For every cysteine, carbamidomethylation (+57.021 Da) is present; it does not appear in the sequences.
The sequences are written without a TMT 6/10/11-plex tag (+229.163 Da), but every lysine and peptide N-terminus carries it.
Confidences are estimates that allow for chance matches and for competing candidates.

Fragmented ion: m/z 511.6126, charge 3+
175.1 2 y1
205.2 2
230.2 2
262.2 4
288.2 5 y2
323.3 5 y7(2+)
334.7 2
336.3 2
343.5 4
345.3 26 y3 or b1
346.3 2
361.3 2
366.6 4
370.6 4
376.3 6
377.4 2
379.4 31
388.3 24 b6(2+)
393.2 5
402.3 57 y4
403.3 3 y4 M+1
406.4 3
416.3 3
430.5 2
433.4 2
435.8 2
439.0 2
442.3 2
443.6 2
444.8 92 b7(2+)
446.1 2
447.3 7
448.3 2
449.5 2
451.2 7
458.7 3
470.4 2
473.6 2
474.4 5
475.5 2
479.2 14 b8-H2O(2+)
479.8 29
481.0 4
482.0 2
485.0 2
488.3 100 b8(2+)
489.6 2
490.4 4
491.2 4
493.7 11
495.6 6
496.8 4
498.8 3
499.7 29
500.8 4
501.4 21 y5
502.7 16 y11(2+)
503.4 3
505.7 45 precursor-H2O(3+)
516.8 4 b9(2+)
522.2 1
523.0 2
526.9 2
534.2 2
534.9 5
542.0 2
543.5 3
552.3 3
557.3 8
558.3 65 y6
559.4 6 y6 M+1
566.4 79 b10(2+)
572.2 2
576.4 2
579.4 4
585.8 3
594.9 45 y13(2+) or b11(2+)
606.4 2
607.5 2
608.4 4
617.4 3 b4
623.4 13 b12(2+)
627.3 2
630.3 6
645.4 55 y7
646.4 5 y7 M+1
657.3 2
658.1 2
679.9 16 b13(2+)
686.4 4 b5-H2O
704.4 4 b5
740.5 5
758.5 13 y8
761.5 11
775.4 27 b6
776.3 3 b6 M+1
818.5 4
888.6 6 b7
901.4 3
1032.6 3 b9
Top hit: DQGSSALSGVGGIR, near certain, 99%
Modifications: only the fixed ones
Calculated monoisotopic mass: 1531.8157 Da
Matched intensity: 71%
Backbone bonds with an ion: 10 of 13
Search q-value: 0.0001
Taxon: Homo sapiens
Observed mass: 1531.816 Da

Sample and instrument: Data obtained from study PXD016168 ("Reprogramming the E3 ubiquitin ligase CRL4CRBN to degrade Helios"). The sample analysed here came from Homo sapiens. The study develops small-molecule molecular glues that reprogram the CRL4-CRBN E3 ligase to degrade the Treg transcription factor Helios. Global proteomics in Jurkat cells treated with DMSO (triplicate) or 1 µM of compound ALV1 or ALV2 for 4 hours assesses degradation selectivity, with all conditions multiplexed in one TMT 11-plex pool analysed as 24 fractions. Recorded for this sample: run type: fraction series; strain: Jurkat; material: cells; health: T-cell acute lymphoblastic leukemia cell line; time: 4 hours; tmt channels: vehicle (DMSO) x3, ALV1 1 µM, ALV2 1 µM; fraction: 11. Enzyme: trypsin. Instrument = Orbitrap Fusion Lumos; fragmentation = CID. The fragment scans are low resolution (about ±0.5 m/z).